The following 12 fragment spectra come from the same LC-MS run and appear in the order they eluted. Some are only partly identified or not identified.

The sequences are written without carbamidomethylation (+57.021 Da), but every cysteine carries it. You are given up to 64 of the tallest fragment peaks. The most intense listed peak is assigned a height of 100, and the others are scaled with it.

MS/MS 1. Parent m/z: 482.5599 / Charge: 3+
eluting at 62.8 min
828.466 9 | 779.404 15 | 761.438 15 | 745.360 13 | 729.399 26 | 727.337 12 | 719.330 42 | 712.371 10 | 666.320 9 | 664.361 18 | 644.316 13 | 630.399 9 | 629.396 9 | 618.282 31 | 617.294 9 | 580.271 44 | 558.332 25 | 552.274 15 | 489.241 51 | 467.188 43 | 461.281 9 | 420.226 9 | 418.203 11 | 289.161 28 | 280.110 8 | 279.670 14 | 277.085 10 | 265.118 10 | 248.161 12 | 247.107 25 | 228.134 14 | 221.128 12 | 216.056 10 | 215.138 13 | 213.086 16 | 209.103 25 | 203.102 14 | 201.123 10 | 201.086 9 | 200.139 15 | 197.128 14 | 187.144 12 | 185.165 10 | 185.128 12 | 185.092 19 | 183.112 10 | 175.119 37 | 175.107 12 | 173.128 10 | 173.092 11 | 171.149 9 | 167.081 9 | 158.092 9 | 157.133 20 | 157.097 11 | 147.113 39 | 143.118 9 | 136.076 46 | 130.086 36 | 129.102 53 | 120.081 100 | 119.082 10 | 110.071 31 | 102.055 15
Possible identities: no peptide assigned

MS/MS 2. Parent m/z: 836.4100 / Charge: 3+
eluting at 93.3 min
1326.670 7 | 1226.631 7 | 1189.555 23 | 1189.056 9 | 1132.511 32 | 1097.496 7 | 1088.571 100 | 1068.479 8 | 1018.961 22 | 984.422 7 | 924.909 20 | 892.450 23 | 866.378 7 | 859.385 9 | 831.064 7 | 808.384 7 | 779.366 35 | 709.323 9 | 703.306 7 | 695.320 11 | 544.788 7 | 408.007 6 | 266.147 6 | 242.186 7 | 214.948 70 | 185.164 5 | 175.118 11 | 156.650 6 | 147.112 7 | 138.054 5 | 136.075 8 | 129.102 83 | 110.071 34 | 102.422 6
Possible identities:
1) KLGATSVMACCTHPVLSGPAYER with an M+2 precursor, 0.90
Labelled peaks:
H immonium 110.071
Y immonium 136.075
y1 175.118
b2 242.186
y10^2 544.788
b13^2 709.323
y7 779.366
y15^2 859.385
y8 892.450
y16^2 924.909
y19^2 1068.479
y10 1088.571
y21^2 1132.511
y22^2 1189.056
y22^2 M+1 1189.555
y12 1326.670

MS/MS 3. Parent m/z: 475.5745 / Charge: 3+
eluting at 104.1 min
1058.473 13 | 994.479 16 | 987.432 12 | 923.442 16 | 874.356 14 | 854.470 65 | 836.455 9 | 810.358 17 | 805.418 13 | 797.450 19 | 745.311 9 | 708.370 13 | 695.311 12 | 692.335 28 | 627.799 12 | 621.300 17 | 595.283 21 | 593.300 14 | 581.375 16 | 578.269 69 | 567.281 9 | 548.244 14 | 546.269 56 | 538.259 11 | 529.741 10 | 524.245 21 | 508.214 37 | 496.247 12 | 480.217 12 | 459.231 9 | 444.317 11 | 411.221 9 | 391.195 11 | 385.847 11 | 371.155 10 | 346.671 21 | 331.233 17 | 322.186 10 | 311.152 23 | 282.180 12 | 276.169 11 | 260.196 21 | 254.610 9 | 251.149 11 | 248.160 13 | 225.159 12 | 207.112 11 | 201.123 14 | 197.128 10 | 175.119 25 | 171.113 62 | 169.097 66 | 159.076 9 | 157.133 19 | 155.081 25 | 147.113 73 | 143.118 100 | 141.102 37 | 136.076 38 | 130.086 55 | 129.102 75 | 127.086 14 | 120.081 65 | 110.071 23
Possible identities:
1) GLVPAIEAADAM(+15.99)TK + a sodium ion in place of a proton (+21.982 Da) (site open), 0.90
Labelled peaks:
y1-H2O 129.102
y1-NH3 130.086
a2 143.118
y1 147.113
b2 171.113
y2 248.160
internal PAI 282.180
y11^3 385.847
internal PAIE 411.221
y10^2 529.741
y11-CH4SO^2 546.269
y11^2 578.269
y12^2 627.799
y7 745.311
y8-CH4SO 810.358
y8 874.356
y9-CH4SO 923.442
y9 987.432
y10-CH4SO 994.479
y10 1058.473

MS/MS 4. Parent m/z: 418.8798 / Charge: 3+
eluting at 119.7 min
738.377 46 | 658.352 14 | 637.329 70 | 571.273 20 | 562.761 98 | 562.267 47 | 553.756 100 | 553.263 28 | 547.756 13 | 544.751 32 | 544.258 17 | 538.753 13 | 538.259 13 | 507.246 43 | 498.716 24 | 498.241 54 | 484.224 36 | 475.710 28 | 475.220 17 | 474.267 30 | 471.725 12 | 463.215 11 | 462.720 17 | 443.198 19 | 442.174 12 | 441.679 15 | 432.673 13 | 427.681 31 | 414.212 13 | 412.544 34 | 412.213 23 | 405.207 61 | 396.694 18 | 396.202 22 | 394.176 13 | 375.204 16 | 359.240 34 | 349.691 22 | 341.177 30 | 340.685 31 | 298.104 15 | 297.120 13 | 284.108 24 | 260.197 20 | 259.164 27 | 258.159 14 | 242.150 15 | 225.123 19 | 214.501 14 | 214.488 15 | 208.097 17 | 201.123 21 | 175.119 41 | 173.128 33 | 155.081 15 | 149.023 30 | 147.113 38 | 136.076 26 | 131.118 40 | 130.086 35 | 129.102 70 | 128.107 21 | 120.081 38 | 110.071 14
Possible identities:
1) LQADEISSIIK + a calcium ion in place of two protons (+37.947 Da) (site open), 0.80
2) IQADEISSIIK with a calcium ion in place of two protons (+37.947 Da) (unlocalised), 0.10
These differ only by I and L, which have the same mass.
Labelled peaks under the best match:
y1-H2O 129.102
y1-NH3 130.086
y1 147.113
b2-NH3 225.123
b2 242.150
y2 260.197
y7-H2O^2 405.207
y7^2 414.212
y8-H2O^2 462.720
y8-NH3^2 463.215
y8^2 471.725
y9-H2O^2 498.241
y9^2 507.246
y10-H2O^2 562.267
y10-NH3^2 562.761
y10^2 571.273

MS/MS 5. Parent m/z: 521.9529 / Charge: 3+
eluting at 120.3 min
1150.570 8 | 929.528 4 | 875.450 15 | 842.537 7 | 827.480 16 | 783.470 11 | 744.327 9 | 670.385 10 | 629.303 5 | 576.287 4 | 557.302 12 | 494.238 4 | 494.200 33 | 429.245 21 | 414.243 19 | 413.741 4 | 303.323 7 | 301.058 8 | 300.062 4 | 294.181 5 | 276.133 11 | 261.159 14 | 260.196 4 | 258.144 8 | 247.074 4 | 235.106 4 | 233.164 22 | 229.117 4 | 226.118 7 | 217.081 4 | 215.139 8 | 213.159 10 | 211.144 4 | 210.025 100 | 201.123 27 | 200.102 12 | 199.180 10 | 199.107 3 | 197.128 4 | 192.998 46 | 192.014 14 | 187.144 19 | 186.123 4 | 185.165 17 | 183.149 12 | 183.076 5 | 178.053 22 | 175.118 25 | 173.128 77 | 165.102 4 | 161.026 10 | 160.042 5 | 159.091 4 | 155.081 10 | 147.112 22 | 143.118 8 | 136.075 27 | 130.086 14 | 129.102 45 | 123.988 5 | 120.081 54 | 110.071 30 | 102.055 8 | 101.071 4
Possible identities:
1) SLLVFQADEIDGKK with an M+1 precursor, 0.40
2) another sequence or form, 0.60
Labelled peaks:
Q immonium 101.071
E immonium 102.055
F immonium 120.081
y1-H2O 129.102
y1-NH3 130.086
y1 147.112
a2 173.128
b2 201.123
y4-H2O 429.245
b6-H2O 670.385
y8 875.450
y10 1150.570

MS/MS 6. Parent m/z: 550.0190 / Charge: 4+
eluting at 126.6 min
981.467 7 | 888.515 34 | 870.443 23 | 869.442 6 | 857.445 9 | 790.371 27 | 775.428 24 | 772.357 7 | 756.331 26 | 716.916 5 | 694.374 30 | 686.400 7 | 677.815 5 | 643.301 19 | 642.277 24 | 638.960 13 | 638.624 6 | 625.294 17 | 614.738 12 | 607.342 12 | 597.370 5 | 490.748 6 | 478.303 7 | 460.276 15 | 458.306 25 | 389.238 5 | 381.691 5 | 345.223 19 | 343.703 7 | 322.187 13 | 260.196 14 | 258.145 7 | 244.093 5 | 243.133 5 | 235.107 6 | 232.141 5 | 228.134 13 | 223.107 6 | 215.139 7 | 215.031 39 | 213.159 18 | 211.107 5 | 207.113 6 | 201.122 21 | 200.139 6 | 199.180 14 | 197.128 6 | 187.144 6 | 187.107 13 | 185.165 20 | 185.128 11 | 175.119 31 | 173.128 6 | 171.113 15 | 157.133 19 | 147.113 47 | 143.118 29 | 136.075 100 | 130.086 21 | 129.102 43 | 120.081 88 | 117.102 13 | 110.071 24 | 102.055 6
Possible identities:
1) AVIPCNINHPEVEPMIIGR + a calcium ion in place of two protons (+37.947 Da) (site open), 0.40
2) another sequence or form, 0.60
Labelled peaks:
E immonium 102.055
H immonium 110.071
a2 143.118
b2 171.113
y1 175.119
y2 232.141
y6^2 343.703
y3 345.223
y4 458.306
y16^3 638.624
b11^2 642.277
y6 686.400
b13^2 756.331

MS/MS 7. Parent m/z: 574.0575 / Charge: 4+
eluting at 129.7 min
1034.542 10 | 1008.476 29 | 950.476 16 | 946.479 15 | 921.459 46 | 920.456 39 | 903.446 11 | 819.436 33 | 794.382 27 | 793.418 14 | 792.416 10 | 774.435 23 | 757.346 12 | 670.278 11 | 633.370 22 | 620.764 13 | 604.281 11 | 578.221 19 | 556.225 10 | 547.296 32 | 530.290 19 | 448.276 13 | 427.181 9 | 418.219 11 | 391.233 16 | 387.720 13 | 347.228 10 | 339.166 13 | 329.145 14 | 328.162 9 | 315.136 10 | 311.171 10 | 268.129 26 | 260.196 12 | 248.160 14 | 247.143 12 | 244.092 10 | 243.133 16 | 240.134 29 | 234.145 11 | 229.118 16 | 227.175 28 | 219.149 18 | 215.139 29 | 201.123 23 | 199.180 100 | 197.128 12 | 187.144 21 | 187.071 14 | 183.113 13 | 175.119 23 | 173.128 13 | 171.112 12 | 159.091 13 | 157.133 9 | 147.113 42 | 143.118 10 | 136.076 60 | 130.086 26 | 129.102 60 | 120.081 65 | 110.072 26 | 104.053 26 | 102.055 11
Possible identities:
1) YFRPTEVDLLLGDPTKAETK, 0.90
Labelled peaks:
E immonium 102.055
F immonium 120.081
y1-H2O 129.102
y1-NH3 130.086
Y immonium 136.076
y1 147.113
y2 248.160
y7^2 387.720
y10^2 530.290
y7 774.435
b6 794.382
y9 946.479
b8 1008.476

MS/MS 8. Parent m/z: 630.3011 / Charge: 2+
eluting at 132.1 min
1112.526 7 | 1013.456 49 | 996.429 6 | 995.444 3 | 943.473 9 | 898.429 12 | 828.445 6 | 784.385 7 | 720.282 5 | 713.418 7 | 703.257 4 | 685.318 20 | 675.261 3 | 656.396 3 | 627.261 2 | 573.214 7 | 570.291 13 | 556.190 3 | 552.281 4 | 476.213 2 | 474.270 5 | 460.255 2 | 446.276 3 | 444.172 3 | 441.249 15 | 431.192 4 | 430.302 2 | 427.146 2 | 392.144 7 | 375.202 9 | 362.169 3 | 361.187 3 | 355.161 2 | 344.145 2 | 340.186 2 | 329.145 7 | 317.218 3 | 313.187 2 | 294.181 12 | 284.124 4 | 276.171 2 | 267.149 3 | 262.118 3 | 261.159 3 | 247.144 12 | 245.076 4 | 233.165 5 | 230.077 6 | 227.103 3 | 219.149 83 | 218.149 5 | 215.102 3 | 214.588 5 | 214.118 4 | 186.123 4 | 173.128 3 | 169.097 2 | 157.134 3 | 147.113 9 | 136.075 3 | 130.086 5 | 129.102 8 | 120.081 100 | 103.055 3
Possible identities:
1) FVN(+0.98)NVDEFFK, 0.98
Labelled peaks:
F immonium 120.081
y1-H2O 129.102
y1-NH3 130.086
y1 147.113
internal NV-CO 186.123
internal NV 214.118
internal VN(+0.98) 215.102
a2 219.149
internal N(+0.98)N 230.077
internal DE 245.076
b2 247.144
y2-H2O 276.171
y2 294.181
internal VN(+0.98)N 329.145
internal VDE 344.145
b3 362.169
internal DEF 392.144
y3 441.249
internal N(+0.98)NVD 444.172
b4 476.213
y4-H2O 552.281
y4 570.291
y5 685.318
y6 784.385
y7 898.429
y8-H2O 995.444
y8-NH3 996.429
y8 1013.456
y9 1112.526

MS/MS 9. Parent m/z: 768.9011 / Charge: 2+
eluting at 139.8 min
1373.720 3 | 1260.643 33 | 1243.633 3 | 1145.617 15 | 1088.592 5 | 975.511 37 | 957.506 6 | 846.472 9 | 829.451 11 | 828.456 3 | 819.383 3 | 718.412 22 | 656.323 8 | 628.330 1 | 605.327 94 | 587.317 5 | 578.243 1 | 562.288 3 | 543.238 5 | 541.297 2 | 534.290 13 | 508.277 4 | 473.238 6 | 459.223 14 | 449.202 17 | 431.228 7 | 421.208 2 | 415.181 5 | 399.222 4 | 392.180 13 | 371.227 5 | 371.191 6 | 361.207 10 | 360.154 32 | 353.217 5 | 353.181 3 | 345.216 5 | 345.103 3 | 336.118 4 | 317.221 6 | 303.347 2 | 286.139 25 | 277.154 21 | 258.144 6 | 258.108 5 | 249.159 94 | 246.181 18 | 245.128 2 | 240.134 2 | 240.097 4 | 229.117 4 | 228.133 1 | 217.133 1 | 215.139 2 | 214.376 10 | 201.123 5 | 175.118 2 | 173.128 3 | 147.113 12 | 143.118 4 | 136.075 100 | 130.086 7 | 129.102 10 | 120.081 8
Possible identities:
1) YLN(+0.98)GIEQLPFDVK, 0.99
Labelled peaks:
F immonium 120.081
y1-H2O 129.102
y1-NH3 130.086
Y immonium 136.075
y1 147.113
internal LN(+0.98)-CO 201.123
internal PF-CO 217.133
internal LN(+0.98) 229.117
internal EQ-H2O 240.097
internal PF 245.128
y2 246.181
a2 249.159
internal EQ 258.108
b2 277.154
internal LN(+0.98)G 286.139
internal IEQ-H2O 353.181
internal PFD 360.154
y3 361.207
internal IEQ 371.191
b3 392.180
internal LN(+0.98)GI 399.222
internal N(+0.98)GIE 415.181
a4 421.208
b4 449.202
internal PFDV 459.223
internal LPFD 473.238
y4 508.277
a5 534.290
b5 562.288
y5-H2O 587.317
y5 605.327
y6 718.412
b7 819.383
y7-H2O 828.456
y7 846.472
y8-H2O 957.506
y8 975.511
y9 1088.592
y10 1145.617
y11 1260.643
y12 1373.720

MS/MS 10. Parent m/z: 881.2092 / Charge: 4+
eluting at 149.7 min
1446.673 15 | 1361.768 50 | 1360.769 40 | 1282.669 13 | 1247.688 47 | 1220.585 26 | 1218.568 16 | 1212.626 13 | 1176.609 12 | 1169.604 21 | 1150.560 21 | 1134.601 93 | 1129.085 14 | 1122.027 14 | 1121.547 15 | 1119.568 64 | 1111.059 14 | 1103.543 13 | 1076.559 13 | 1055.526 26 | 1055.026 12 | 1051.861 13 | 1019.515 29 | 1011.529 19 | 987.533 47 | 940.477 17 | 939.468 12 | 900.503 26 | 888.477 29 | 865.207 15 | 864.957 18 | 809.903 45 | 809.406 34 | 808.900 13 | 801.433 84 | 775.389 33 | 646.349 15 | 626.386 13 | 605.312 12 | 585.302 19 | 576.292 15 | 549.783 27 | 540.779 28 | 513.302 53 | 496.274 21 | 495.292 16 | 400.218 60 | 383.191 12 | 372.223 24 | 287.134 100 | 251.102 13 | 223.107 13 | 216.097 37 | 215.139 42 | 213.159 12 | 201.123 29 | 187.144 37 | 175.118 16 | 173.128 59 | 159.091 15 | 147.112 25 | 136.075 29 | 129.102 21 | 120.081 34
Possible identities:
1) VGVLHSLSGTM(+15.99)AISETTLKDTMLMLIDEQNKK with an M+2 precursor, 0.55
2) another sequence or form, 0.45
Labelled peaks:
a2 129.102
y1 147.112
y3-NH3 372.223
b11-H2O^2 540.779
b11^2 549.783
b12-H2O^2 576.292
b12^2 585.302
y5 646.349
y8 987.533
y17^2 1011.529
y19-NH3^2 1111.059
y19^2 1119.568
b12 1169.604
b13 1282.669

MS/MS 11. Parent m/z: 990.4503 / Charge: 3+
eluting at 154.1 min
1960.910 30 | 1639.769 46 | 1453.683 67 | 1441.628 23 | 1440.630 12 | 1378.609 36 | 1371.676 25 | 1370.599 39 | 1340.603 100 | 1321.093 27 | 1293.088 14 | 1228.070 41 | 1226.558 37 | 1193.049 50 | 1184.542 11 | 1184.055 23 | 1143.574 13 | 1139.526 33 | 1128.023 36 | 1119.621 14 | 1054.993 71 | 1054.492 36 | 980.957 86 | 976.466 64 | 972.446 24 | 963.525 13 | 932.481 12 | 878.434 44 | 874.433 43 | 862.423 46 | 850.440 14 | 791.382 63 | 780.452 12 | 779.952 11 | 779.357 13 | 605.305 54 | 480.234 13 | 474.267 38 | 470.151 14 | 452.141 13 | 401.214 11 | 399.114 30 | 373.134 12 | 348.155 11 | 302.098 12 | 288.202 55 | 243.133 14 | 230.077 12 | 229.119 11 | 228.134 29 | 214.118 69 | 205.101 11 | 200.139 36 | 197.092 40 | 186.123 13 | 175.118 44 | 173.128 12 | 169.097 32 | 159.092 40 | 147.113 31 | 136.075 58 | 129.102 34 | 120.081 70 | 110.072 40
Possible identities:
1) VNN(+0.98)GEAEFFPSHWINSYNAWMGELR, 0.90
Labelled peaks:
H immonium 110.072
F immonium 120.081
Y immonium 136.075
W immonium 159.092
y1 175.118
a2 186.123
b2-NH3 197.092
internal IN-CO 200.139
b2 214.118
internal IN 228.134
internal NN(+0.98) 230.077
internal EL 243.133
y2 288.202
internal N(+0.98)GE 302.098
internal AEF 348.155
internal N(+0.98)GEA 373.134
y4 474.267
y5 605.305
y6 791.382
y7 862.423
y16-NH3^2 972.446
y8 976.466
y16^2 980.957
y17^2 1054.492
y17^2 M+1 1054.993
y18^2 1128.023
y9 1139.526
y10 1226.558
y20^2 1228.070
y22^2 1321.093
y11 1340.603
y23^2 1378.609
y12 1453.683
y13 1639.769
y16 1960.910

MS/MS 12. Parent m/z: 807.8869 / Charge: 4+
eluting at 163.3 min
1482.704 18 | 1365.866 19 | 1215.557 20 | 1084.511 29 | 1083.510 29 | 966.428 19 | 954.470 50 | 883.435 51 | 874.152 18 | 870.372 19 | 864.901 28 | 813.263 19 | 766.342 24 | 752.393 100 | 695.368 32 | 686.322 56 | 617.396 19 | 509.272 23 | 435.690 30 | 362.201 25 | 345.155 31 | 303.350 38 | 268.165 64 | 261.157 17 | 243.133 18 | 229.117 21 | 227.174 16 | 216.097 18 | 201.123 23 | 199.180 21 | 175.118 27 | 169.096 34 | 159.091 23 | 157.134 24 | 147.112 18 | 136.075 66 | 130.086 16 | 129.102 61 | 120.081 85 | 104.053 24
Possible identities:
1) QTNHLEM(+15.99)IASENFTIPAVMEAMGSVFTNK with an M+2 precursor, 0.80
2) QTNH(+15.99)LEMIASENFTIPAVMEAMGSVFTNK with an M+2 precursor, 0.05
The peaks do not settle the modification site.
Labelled peaks under the best match:
M immonium 104.053
F immonium 120.081
y1-H2O 129.102
y1-NH3 130.086
y1 147.112
internal PA 169.096
internal TN 216.097
internal LE 243.133
y2 261.157
internal PAV 268.165
y3 362.201
b7^2 435.690
y4 509.272
y6 695.368
y7 752.393
b13^2 766.342
b15-NH3^2 864.901
b7 870.372
y8 883.435
y9 954.470
b8-NH3 966.428
y10 1083.510
y10 M+1 1084.511

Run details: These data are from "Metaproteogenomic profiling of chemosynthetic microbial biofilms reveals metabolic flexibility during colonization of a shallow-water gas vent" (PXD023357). The sample: organism: microbial mat metagenome (Epsilon- and Gammaproteobacteria); material: filamentous microbial biofilm; setting: shallow-water marine gas vent, about 3 m depth; extract: total protein, Laemmli buffer and urea, in-gel trypsin digest; method: label-free nanoLC-MS/MS, C18, Q Exactive HF, data-dependent acquisition. Proteins were digested with trypsin.